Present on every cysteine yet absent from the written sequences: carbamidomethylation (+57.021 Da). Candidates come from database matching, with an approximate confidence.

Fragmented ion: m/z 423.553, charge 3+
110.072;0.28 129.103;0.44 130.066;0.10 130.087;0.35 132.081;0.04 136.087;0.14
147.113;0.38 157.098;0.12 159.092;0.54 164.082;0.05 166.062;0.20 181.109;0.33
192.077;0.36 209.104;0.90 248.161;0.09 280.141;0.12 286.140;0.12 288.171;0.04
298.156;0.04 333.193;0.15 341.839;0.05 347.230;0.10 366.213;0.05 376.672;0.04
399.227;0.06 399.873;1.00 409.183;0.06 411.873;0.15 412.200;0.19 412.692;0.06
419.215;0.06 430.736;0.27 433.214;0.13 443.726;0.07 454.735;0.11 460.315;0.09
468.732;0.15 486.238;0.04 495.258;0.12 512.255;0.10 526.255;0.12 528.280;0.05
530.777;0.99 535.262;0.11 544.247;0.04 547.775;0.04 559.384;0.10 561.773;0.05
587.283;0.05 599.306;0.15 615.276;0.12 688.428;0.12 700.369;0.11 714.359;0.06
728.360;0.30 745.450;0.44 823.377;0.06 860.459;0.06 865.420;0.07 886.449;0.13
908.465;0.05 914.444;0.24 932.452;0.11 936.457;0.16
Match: AHAEERELWK
Conf.: 0.99
Could also be: none found
Modifications: none
Formula: C56H85N17O17
From protein: Coiled-coil domain-containing protein 91 (CCDC91, Q7Z6B0)
Position in protein: 332-341
Organism: Homo sapiens
Order not fixed by the main ion series: R6-E7
Peaks accounted for:
immonium H	110.072
y1-H2O	129.103
y1-NH3	130.087
y1	147.113
immonium W	159.092
a2	181.109
b2	209.104
b3	280.141
y2	333.193
y5(2+)	366.213
y9(3+)	399.873
b4	409.183
y6(2+)	430.736
b8(2+)	468.732
y7(2+)	495.258
internal EREL	528.280
y8(2+)	530.777
b9(2+)	561.773
y9(2+)	599.306
b7	823.377
y6	860.459
a8	908.465
b8	936.457

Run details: Organism: Homo sapiens. Digest: trypsin. Fragmentation: HCD.